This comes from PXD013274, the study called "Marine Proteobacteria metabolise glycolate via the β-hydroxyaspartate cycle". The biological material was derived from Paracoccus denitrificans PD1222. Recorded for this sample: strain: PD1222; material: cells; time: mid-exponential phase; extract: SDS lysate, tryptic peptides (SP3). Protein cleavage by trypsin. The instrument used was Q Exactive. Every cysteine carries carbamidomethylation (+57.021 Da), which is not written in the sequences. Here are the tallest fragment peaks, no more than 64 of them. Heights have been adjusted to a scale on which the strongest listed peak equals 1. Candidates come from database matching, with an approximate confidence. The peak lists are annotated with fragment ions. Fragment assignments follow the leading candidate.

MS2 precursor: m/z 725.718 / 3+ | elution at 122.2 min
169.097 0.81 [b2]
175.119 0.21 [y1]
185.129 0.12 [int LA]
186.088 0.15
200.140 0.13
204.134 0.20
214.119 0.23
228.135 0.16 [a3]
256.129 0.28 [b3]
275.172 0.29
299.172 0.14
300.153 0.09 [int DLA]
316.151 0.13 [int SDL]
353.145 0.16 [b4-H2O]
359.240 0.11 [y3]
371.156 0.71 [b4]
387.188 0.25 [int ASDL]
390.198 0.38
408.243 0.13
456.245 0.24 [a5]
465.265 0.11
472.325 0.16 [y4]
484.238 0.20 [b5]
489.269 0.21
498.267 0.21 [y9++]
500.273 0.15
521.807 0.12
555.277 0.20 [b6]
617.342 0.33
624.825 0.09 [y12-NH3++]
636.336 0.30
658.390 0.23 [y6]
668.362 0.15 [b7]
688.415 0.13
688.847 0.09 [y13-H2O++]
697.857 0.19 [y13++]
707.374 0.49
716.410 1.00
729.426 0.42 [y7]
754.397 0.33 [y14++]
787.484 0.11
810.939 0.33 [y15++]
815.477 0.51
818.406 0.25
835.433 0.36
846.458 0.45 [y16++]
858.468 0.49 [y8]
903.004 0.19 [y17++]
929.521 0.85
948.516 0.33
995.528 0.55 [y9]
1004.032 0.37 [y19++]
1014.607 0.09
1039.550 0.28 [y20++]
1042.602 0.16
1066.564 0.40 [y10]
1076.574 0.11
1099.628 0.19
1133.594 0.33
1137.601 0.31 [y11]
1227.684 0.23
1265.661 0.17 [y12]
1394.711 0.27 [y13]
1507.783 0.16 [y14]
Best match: PASDLALLEQAAHEAGEIALR, 0.99
Modified residues: none | Molecular formula: C94H155N27O32 | Explained intensity: 54%